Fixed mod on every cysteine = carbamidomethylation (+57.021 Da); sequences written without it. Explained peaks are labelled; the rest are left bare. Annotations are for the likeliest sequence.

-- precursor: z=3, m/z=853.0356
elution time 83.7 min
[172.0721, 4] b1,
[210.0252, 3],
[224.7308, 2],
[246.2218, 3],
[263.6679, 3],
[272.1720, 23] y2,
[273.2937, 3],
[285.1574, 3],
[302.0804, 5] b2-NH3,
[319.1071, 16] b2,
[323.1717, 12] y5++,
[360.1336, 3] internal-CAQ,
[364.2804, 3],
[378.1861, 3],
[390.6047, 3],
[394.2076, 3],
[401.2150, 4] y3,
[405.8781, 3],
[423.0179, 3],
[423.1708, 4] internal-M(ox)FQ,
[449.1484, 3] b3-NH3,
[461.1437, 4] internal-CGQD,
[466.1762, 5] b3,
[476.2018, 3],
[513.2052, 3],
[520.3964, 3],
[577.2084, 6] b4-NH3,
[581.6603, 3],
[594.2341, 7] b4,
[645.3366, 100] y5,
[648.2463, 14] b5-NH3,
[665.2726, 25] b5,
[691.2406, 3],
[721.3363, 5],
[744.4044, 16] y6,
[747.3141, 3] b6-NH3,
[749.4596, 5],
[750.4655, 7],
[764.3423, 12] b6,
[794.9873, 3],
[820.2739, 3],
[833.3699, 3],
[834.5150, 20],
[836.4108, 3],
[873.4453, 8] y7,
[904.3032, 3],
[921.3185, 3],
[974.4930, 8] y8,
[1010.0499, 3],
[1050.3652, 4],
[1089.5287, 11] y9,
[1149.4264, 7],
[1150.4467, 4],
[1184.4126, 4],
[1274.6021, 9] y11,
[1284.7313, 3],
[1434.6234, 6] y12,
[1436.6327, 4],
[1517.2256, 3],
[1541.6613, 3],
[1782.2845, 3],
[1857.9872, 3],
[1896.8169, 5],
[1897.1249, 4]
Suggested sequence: (carb)-QM(ox)FQAVCAQCGQDTEVPFEPR
ID confidence: 0.90
Runners-up: nothing close
Modified residues: carbamylation on the N-terminus and oxidation on M2; Monoisotopic mass: 2556.0832 Da; Precursor mass error: +0.7 ppm; Bonds covered: 15 of 20; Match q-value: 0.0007; Protein match: Zinc-binding protein (cbdbB26, A0A916KMY3); Order taken from the database: C7-Q9, G11-Q12, P17-F18, P20-R21

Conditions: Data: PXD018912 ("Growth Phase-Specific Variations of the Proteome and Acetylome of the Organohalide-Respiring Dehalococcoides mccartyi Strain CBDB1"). The sample derives from Dehalococcoides mccartyi CBDB1. Urea lysis with freeze/thaw and sonication, DTT/IAA, trypsin digestion, C18 desalting; acetyl-lysine peptides enriched with PTMScan antibody beads; nanoLC C18 100 min gradient, Orbitrap Fusion or Q Exactive HF, HCD data-dependent acquisition. The sample: strain: CBDB1; material: cells; medium: carbonate-buffered synthetic medium with acetate, hydrogen and 1,2,3-trichlorobenzene. The digesting enzyme was trypsin.